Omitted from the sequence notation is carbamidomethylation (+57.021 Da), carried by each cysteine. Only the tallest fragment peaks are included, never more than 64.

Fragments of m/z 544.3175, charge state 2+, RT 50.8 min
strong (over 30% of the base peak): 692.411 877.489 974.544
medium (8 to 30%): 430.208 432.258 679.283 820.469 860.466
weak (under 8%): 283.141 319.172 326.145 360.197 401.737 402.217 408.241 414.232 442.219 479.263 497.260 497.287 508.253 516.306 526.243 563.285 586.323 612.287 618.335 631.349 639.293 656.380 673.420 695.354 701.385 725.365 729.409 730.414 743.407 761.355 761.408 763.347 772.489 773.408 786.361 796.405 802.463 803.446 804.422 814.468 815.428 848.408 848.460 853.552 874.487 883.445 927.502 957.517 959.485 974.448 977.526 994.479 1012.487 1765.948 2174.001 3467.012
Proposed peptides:
1. IPGQFILSGR (99%)
Modifications: none
Molecular formula: C50H82N14O13
Monoisotopic mass: 1086.6186 Da
Error: +1.7 ppm
Explained intensity: 67%
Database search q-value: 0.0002
Order not shown by the fragments: F5-I6, S8-R10
Annotated peaks: 319.172 (y3), 432.258 (y4), 692.411 (y6), 820.469 (y7), 877.489 (y8), 974.544 (y9), 656.380 (b6), 802.463 (y7-H2O), 803.446 (y7-NH3), 401.737 (y7-H2O++), 860.466 (y8-NH3), 957.517 (y9-NH3), 479.263 (y9-NH3++), 283.141 (int(PGQ)), 430.208 (int(PGQF))

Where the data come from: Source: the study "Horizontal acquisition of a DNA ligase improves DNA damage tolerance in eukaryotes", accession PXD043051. Material from Adineta vaga was analysed. Sample conditions: material: whole animal soluble protein extract. The peptides come from proteins digested with trypsin. Instrument = timsTOF Pro.